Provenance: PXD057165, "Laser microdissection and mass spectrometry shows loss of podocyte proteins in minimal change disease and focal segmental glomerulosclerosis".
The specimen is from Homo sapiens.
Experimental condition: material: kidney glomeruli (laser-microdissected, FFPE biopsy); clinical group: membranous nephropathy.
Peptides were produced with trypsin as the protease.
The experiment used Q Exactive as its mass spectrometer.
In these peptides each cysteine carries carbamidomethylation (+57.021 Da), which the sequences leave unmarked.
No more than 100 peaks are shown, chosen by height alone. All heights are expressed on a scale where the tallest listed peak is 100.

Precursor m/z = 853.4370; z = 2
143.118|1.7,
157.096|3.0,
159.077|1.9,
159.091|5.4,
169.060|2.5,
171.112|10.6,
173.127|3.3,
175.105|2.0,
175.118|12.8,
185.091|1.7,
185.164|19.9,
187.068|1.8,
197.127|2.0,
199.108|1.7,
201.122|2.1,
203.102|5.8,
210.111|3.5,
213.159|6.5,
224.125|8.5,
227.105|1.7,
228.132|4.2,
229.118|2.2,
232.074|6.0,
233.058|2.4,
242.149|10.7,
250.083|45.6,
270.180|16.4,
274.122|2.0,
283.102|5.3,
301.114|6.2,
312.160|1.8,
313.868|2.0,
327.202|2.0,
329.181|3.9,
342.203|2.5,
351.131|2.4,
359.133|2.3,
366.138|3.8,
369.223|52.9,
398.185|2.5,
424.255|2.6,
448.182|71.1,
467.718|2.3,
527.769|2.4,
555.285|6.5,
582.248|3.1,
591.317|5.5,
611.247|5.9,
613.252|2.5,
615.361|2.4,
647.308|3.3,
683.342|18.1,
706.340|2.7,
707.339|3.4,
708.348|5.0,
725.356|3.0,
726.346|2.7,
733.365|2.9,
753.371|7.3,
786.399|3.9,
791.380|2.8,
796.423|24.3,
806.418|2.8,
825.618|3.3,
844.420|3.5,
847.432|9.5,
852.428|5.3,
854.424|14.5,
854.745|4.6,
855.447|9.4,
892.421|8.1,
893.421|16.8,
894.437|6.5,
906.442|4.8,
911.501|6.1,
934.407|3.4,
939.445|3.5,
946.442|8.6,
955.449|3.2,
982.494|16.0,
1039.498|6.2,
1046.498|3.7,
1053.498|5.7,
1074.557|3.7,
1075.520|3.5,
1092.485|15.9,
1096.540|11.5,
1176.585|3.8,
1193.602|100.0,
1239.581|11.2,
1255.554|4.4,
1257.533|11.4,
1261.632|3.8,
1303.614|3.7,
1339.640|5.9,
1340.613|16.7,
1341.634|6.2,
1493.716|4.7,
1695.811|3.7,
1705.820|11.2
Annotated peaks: 175.118: y1, 369.223: y3, 555.285: y5, 683.342: y6, 796.423: y7, 982.494: y8, 1096.540: y9, 1193.602: y10, 1493.716: y13, 213.159: b2, 342.203: b3, 1176.585: y10-NH3, 706.340: b7-H2O, 707.339: b7-NH3, 892.421: b8-H2O, 893.421: b8-NH3, 185.164: a2, 844.420: precursor-H2O^2, 283.102: int. EGN-H2O, 301.114: int. EGN, 159.091: immonium W
Ranked matches:
#1 LVEGNPNWLQGEPPR (very strong)
Cleavages seen: 10 of 14
Source protein: Nuclear receptor-interacting protein 2 (NRIP2, Q9BQI9)
Protein positions: 124-138
Order not shown by the fragments: L1-V2, G4-N5, G11-E12